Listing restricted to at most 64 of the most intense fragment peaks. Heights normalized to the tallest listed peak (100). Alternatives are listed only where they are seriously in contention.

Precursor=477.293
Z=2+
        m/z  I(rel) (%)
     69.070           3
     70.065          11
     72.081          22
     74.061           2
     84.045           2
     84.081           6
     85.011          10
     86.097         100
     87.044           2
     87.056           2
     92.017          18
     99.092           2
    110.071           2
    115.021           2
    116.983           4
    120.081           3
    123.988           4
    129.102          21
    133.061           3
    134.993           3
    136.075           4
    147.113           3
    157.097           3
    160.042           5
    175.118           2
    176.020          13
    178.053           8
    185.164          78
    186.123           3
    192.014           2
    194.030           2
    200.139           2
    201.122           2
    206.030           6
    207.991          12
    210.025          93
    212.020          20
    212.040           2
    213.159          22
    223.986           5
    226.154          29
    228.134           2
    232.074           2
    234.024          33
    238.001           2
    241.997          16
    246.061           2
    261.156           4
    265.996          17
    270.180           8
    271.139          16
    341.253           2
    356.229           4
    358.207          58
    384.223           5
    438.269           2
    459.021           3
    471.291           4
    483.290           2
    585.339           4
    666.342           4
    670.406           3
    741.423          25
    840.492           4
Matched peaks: y1 at 261.156, y2 at 358.207, y3 at 471.291, y4 at 585.339, y6 at 741.423, y7 at 840.492, b2 at 213.159, b3 at 270.180, b5 at 483.290, a2 at 185.164, int. VG-CO at 129.102, int. VG at 157.097, int. NI-CO at 200.139, int. NI at 228.134, int. GVN at 271.139, int. GVNI at 384.223, imm(P) at 70.065, imm(V) at 72.081, imm(L/I) at 86.097, imm(N) at 87.056
Likeliest peptide: IVGVNIPK[GG]
Confidence: 80%
Also possible: IVGVNIPKN - 20%

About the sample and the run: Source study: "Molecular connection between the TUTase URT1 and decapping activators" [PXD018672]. The sample was obtained from Arabidopsis thaliana. Anti-myc or anti-GFP magnetic bead IP from flower extracts, formaldehyde crosslinking in some; trypsin digestion; nanoLC-MS/MS on Q Exactive+ or TripleTOF 5600; spectral count quantification.